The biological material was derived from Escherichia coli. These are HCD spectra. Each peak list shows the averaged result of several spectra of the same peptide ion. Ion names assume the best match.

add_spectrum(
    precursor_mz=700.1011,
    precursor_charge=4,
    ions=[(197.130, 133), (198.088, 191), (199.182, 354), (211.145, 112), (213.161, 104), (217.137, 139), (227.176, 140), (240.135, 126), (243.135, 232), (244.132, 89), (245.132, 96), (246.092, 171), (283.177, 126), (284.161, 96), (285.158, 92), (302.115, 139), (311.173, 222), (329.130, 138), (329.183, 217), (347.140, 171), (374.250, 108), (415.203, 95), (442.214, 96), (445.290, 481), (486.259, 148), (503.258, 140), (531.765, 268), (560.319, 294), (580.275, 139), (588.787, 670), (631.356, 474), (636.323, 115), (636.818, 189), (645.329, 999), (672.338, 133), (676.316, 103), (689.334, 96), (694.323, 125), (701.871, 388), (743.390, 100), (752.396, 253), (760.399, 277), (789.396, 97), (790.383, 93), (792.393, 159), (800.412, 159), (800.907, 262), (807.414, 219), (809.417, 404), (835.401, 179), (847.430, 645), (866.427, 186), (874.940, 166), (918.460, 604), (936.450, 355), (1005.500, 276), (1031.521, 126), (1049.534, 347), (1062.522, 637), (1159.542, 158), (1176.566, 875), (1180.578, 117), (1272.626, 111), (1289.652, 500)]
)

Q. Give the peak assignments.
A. 199.182 = internal II-CO | 217.137 = internal LM-CO | 227.176 = internal II | 243.135 = b2 | 244.132 = internal KD | 245.132 = internal LM | 246.092 = internal MN | 285.158 = internal ING | 302.115 = internal DW | 311.173 = internal NTI-H2O | 329.130 = internal MNT-H2O | 329.183 = internal NTI | 347.140 = internal MNT | 374.250 = y3 | 445.290 = y4 | 486.259 = b4 | 503.258 = y10^2 | 531.765 = y11^2 | 560.319 = y5 | 580.275 = y12-NH3^2 | 588.787 = y12^2 | 631.356 = y6 | 636.323 = y13-H2O^2 | 636.818 = y13-NH3^2 | 645.329 = y13^2 | 672.338 = b5 | 689.334 = b11-H2O^2 | 701.871 = y14^2 | 752.396 = y15^2 | 760.399 = y7 | 800.412 = y16-H2O^2 | 800.907 = y16-NH3^2 | 807.414 = a6 | 809.417 = y16^2 | 835.401 = b6 | 847.430 = y8 | 866.427 = y17-NH3^2 | 874.940 = y17^2 | 918.460 = y9 | 936.450 = b7 | 1005.500 = y10 | 1031.521 = b8-H2O | 1049.534 = b8 | 1062.522 = y11 | 1159.542 = y12-NH3 | 1176.566 = y12 | 1180.578 = b9 | 1272.626 = y13-NH3 | 1289.652 = y13

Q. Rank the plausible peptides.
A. IEKDWYTLMNTIINGSASEADAARK
Confidence: high, 99%

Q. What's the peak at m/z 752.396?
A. At m/z 752.396: y15^2, corresponding to the last 15 residues (TIINGSASEADAARK), charge 2+.